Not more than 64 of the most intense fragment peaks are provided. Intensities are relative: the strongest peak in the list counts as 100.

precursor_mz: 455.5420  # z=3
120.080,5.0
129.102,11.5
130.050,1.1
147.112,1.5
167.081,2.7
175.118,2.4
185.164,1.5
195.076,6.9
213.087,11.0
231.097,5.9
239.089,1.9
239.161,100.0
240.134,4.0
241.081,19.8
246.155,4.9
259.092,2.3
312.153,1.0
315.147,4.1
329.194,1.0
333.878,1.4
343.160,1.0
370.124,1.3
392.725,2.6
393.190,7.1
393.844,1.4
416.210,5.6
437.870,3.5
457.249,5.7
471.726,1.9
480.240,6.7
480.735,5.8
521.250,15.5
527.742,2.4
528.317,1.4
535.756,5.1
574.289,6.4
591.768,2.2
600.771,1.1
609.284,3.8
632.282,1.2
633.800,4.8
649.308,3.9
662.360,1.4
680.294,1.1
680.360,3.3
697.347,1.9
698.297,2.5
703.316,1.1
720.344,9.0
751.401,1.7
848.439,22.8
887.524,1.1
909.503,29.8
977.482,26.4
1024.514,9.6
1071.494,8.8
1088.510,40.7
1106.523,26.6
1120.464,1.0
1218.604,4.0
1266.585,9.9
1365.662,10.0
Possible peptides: {"EEEEKAQQM(+15.99)AR": "99%"}
Modifications: oxidation on M9
Monoisotopic mass: 1363.6038 Da
Intensity explained: 45%
Bonds covered: 9 of 10
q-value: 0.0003
Protein: Hematopoietic lineage cell-specific protein (Hcls1, P49710)
Residues: 253-263
Organism: Mus musculus
Neutral mass: 1363.604 Da
Fragment annotation: {"175.118": "y1", "246.155": "y2", "393.190": "y3", "521.250": "y4", "649.308": "y5", "720.344": "y6", "848.439": "y7", "977.482": "y8", "1106.523": "y9", "259.092": "b2", "329.194": "y3-CH4SO", "457.249": "y4-CH4SO", "632.282": "y5-NH3", "703.316": "y6-NH3", "416.210": "y7-NH3 2+", "480.240": "y8-H2O 2+", "480.735": "y8-NH3 2+", "1088.510": "y9-H2O", "609.284": "y10-H2O 2+", "241.081": "b2-H2O", "370.124": "b3-H2O", "698.297": "b6-H2O", "231.097": "a2"}

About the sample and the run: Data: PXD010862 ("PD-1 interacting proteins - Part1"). The sample originates from Mus musculus. Experimental condition: material: CD4+ effector T cells; extract: Strep-Tactin affinity purification of PD-1 complexes. Enzyme: trypsin. Measured on Orbitrap Fusion Lumos. Fragments with a clear isotope pattern were recalculated as singly charged ions.